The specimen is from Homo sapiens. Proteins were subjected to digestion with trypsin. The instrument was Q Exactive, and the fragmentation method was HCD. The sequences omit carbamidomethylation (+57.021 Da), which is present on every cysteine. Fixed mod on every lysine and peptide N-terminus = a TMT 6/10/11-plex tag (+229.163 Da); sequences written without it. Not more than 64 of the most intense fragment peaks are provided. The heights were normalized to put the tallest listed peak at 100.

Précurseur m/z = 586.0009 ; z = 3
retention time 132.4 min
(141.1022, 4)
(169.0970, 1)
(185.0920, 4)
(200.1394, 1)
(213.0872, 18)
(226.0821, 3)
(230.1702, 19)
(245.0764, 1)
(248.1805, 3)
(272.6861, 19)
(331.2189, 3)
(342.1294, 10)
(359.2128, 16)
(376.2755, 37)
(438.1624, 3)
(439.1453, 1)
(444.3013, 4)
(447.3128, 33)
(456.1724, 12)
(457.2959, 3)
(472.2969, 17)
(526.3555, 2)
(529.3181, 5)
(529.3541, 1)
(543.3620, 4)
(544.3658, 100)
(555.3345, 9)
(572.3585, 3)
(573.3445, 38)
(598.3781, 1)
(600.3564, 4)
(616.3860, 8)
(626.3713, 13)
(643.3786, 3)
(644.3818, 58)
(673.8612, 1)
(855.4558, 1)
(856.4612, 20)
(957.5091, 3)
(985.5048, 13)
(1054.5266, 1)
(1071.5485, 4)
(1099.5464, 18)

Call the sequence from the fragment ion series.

The precursor appears at m/z 586.0009 with charge 3+; its neutral mass is 1754.981 Da.

Beginning at water plus a proton (19.018), read the y ions from the C-terminus:
y1 376.2755: +357.2577 = K(+229.16)
y2 447.3128: +71.0373 = A
y3 544.3658: +97.0530 = P
Spacing between the final y ion and MH+: 1211.62 = unidentified residues

In the b series, reading runs from the N-terminus and begins at a proton (1.007):
b1 359.2128: +358.2055 = E with the terminal +229.16
b2 472.2969: +113.0841 = L/I
b3 573.3445: +101.0476 = T
b4 644.3818: +71.0373 = A
b6 856.4612: +212.0794 = a gap (could be D + P, in either order)
b7 985.5048: +129.0436 = E
b8 1099.5464: +114.0416 = N

Across the two ladders, b 1099.5464 to the complement of y 544.3658: 113.08 = L/I

So far the sequence reads ELTA[212.0794]ENLPAK, with masses in place of the unread parts. I and L are not distinguished.

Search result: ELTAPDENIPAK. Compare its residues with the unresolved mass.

Gap 212.0794 -> PD (212.080)
Whole peptide: calculated 1754.982 Da, measured 1754.981.

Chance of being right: 0.99
Interpreted peaks: 141.10 = int AP-CO | 169.10 = int AP | 185.09 = int PD-CO | 213.09 = int PD | 230.17 = cleaved tag | 245.08 = int DE | 272.69 = y3++ | 331.22 = a1+ | 342.13 = int PDE | 359.21 = b1+ | 376.28 = y1+ | 444.30 = a2+ | 447.31 = y2+ | 456.17 = int PDEN | 472.30 = b2+ | 526.36 = y3-H2O+ | 544.37 = y3+ | 555.33 = b3-H2O+ | 573.34 = b3+ | 616.39 = a4+ | 626.37 = b4-H2O+ | 644.38 = b4+ | 856.46 = b6+ | 957.51 = a7+ | 985.50 = b7+ | 1071.55 = a8+ | 1099.55 = b8+